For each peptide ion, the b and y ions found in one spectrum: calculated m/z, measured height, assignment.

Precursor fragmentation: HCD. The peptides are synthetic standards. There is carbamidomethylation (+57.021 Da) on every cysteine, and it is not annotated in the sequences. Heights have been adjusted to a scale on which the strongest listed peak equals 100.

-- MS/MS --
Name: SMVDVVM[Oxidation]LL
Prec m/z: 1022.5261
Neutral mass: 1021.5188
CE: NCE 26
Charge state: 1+
pic 219.080 / 9 = b2
pic 318.148 / 9 = b3
pic 392.221 / 60 = y3
pic 433.175 / 50 = b4
pic 491.290 / 54 = y4
pic 532.244 / 100 = b5
pic 590.358 / 7 = y5
pic 631.312 / 74 = b6
pic 778.347 / 97 = b7
pic 891.431 / 79 = b8

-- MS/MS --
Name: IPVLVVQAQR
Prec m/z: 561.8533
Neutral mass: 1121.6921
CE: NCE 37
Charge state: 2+
pic 175.119 / 9 = y1
pic 211.144 / 22 = b2
pic 303.178 / 3 = y2
pic 310.213 / 39 = b3
pic 374.215 / 7 = y3
pic 423.297 / 5 = b4
pic 502.273 / 18 = y4
pic 505.311 / 4 = y9++
pic 522.365 / 1 = b5
pic 601.342 / 54 = y5
pic 700.410 / 62 = y6
pic 813.494 / 100 = y7
pic 912.562 / 45 = y8
pic 1009.615 / 19 = y9

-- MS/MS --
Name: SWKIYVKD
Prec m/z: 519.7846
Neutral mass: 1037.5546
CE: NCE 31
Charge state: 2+
pic 134.045 / 6 = y1
pic 262.140 / 72 = y2
pic 274.119 / 75 = b2
pic 361.208 / 23 = y3
pic 383.229 / 32 = y6++
pic 402.214 / 15 = b3
pic 453.266 / 9 = b7++
pic 476.269 / 17 = y7++
pic 515.298 / 31 = b4
pic 524.271 / 38 = y4
pic 637.356 / 54 = y5
pic 678.361 / 28 = b5
pic 765.451 / 100 = y6
pic 777.429 / 51 = b6

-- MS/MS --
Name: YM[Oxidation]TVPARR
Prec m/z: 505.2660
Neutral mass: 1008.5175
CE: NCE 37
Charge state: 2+
pic 175.119 / 92 = y1
pic 250.159 / 41 = y4++
pic 299.693 / 18 = y5++
pic 311.106 / 25 = b2
pic 350.217 / 22 = y6++
pic 402.257 / 2 = y3
pic 412.154 / 14 = b3
pic 423.734 / 12 = y7++
pic 499.310 / 100 = y4
pic 598.378 / 11 = y5
pic 699.426 / 36 = y6
pic 835.413 / 3 = b7
pic 846.461 / 2 = y7

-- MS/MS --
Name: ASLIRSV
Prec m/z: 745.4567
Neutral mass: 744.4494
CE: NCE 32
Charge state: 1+
pic 159.076 / 5 = b2
pic 205.118 / 5 = y2
pic 272.160 / 65 = b3
pic 361.219 / 21 = y3
pic 385.245 / 33 = b4
pic 474.303 / 12 = y4
pic 541.346 / 100 = b5
pic 587.388 / 7 = y5
pic 628.378 / 35 = b6
pic 674.420 / 5 = y6

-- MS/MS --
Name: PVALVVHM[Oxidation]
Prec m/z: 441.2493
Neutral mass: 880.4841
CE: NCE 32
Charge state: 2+
pic 166.053 / 24 = y1
pic 197.128 / 55 = b2
pic 268.166 / 32 = b3
pic 303.112 / 100 = y2
pic 358.726 / 2 = b7++
pic 381.250 / 17 = b4
pic 402.181 / 35 = y3
pic 480.318 / 11 = b5
pic 501.249 / 13 = y4
pic 579.386 / 4 = b6
pic 614.333 / 13 = y5
pic 685.370 / 48 = y6
pic 784.439 / 17 = y7

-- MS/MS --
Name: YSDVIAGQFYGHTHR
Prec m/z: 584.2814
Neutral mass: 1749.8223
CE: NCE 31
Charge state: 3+
pic 175.119 / 25 = y1
pic 207.116 / 2 = y3++
pic 251.103 / 32 = b2
pic 312.178 / 16 = y2
pic 366.130 / 68 = b3
pic 385.688 / 5 = y6++
pic 413.226 / 21 = y3
pic 459.222 / 15 = y7++
pic 465.198 / 14 = b4
pic 523.252 / 8 = y8++
pic 550.284 / 20 = y4
pic 551.763 / 57 = y9++
pic 578.282 / 14 = b5
pic 587.281 / 100 = y10++
pic 607.306 / 50 = y5
pic 643.823 / 76 = y11++
pic 649.319 / 2 = b6
pic 693.357 / 17 = y12++
pic 750.871 / 32 = y13++
pic 770.369 / 47 = y6
pic 794.387 / 29 = y14++
pic 917.438 / 38 = y7
pic 1045.496 / 8 = y8
pic 1102.518 / 33 = y9
pic 1173.555 / 30 = y10
pic 1286.639 / 5 = y11

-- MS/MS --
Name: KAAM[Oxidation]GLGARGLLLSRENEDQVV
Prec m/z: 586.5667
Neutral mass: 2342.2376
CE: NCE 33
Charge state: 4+
pic 118.086 / 48 = y1
pic 200.139 / 6 = b2
pic 217.155 / 12 = y2
pic 271.176 / 2 = b3
pic 436.742 / 2 = b9++
pic 521.795 / 6 = b11++
pic 578.337 / 10 = b12++
pic 585.661 / 6 = b17+++
pic 585.983 / 9 = y16+++
pic 628.676 / 11 = b18+++
pic 634.879 / 2 = b13++
pic 667.018 / 100 = b19+++
pic 709.704 / 99 = b20+++
pic 716.376 / 1 = b8
pic 742.727 / 8 = b21+++
pic 929.499 / 2 = b10
pic 1000.023 / 14 = b19++
pic 1064.052 / 12 = b20++

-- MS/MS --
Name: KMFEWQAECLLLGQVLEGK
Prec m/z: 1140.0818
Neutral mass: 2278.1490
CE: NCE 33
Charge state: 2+
pic 147.113 / 8 = y1
pic 204.134 / 53 = y2
pic 260.143 / 8 = b2
pic 333.177 / 45 = y3
pic 407.211 / 14 = b3
pic 446.261 / 76 = y4
pic 536.254 / 22 = b4
pic 545.329 / 43 = y5
pic 605.755 / 6 = b9++
pic 662.297 / 20 = b10++
pic 673.388 / 16 = y6
pic 718.839 / 14 = b11++
pic 722.333 / 29 = b5
pic 730.409 / 100 = y7
pic 775.381 / 12 = b12++
pic 803.891 / 6 = b13++
pic 843.493 / 57 = y8
pic 850.392 / 31 = b6
pic 867.921 / 6 = b14++
pic 917.455 / 12 = b15++
pic 921.429 / 24 = b7
pic 956.578 / 35 = y9
pic 1050.471 / 22 = b8
pic 1069.662 / 14 = y10
pic 1210.502 / 12 = b9
pic 1229.692 / 25 = y11
pic 1323.586 / 27 = b10
pic 1358.735 / 24 = y12
pic 1429.772 / 33 = y13
pic 1436.670 / 33 = b11
pic 1549.754 / 20 = b12
pic 1557.830 / 12 = y14
pic 1606.776 / 2 = b13
pic 1734.834 / 2 = b14
pic 1743.910 / 6 = y15